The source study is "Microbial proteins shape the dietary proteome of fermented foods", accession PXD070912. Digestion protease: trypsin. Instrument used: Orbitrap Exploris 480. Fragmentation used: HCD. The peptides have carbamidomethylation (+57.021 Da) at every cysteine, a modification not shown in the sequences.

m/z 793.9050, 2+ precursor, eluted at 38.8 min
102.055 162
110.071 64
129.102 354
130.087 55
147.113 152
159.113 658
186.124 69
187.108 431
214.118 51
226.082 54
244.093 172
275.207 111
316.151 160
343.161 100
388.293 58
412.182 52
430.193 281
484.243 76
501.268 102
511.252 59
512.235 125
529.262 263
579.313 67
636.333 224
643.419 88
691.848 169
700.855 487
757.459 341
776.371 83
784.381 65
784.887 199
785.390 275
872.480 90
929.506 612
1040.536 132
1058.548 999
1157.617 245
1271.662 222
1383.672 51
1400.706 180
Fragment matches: E immonium = 102.055, y1-H2O = 129.102, y1-NH3 = 130.087, y1 = 147.113, a2 = 159.113, internal NV-CO = 186.124, b2 = 187.108, internal NV = 214.118, internal EN-H2O = 226.082, internal EN = 244.093, y2 = 275.207, b3 = 316.151, internal VEN = 343.161, y3 = 388.293, b4-H2O = 412.182, b4 = 430.193, a5 = 501.268, b5-H2O = 511.252, b5-NH3 = 512.235, b5 = 529.262, y12²⁺ = 579.313, y13²⁺ = 636.333, y6 = 643.419, y14-H2O²⁺ = 691.848, y14²⁺ = 700.855, y8 = 757.459, prec-NH3²⁺ = 785.390, y9 = 872.480, y10 = 929.506, y11-H2O = 1040.536, y11 = 1058.548, y12 = 1157.617, y13 = 1271.662, y14-NH3 = 1383.672, y14 = 1400.706
Peptide: SVENVEGN(deam)GGPGTIKK
Posterior probability: 99%
Mods: deamidation on N8
Formula: C66H111N19O26
Calculated monoisotopic mass: 1585.7948 Da
Precursor neutral mass: 1585.795 Da
Order not shown by the fragments: S1-V2, P11-T13